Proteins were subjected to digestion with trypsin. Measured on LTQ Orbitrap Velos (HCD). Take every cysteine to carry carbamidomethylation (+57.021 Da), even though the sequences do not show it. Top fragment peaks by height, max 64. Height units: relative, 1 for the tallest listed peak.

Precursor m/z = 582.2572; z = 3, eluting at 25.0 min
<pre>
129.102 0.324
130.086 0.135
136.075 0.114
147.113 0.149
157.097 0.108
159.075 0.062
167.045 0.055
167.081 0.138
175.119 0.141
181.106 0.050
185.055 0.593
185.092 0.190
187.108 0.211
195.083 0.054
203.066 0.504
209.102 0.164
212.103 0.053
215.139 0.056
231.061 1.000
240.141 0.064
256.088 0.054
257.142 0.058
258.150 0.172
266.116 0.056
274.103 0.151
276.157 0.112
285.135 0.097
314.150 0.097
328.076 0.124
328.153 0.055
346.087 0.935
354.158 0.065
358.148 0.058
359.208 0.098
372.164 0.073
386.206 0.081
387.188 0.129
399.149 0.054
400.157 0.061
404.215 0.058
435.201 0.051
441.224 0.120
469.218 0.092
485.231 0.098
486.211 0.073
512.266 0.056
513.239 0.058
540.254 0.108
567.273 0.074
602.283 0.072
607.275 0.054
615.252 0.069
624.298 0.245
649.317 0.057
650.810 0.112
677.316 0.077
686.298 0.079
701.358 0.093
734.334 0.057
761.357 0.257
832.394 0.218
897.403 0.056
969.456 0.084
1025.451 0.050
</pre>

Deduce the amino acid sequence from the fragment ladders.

Neutral mass 1743.750 Da (precursor m/z 582.2572, 3+).

With water plus a proton (19.018) as the starting point, the y ladder from the C-terminus reads:
y1 147.113: +128.095 = K
y2 276.157: +129.044 = E
y3 404.215: +128.058 = Q
y4 567.273: +163.058 = Y
y5 624.298: +57.025 = G
y6 761.357: +137.059 = H
y7 832.394: +71.037 = A
y8 969.456: +137.062 = H
Mass difference, last y ion to MH+: 775.30 = a gap that this step does not resolve

b series, read from the N-terminus, beginning at a proton (1.007):
b2 231.061: +230.054 = tentatively D + D
b3 346.087: +115.026 = D

From b 346.087, y 969.456 and the neutral mass: 430.22 = a gap that this step does not resolve

These steps get as far as [gap 230.054]D[gap 430.22]HAHGYQEK, leaving the gaps open.

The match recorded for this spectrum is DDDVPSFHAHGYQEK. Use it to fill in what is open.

DD accounts for the 230.054 gap (calc. 230.054).
VPSF accounts for the 430.22 gap (calc. 430.222).
Whole peptide: calculated 1743.749 Da, measured 1743.750.

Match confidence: firm
Ion assignments:
231.061	b2
346.087	b3
203.066	a2
129.102	y1-H2O
761.357	y6
624.298	y5
832.394	y7
185.092	int PS
258.150	y2-H2O
209.102	int HA
147.113	y1
167.081	int PS-H2O
130.086	y1-NH3
387.188	y3-NH3
328.076	b3-H2O
136.075	Imm-Y
276.157	y2
650.810	y11++
540.254	int PSFHA
157.097	int PS-CO
485.231	y8++
285.135	int FH
469.218	int PSFH
969.456	y8
386.206	y3-H2O
677.316	int PSFHAH
567.273	y4
486.211	int HGYQ
372.164	int SFH
602.283	y10++
354.158	int SFH-H2O
404.215	y3
257.142	int FH-CO
607.275	y5-NH3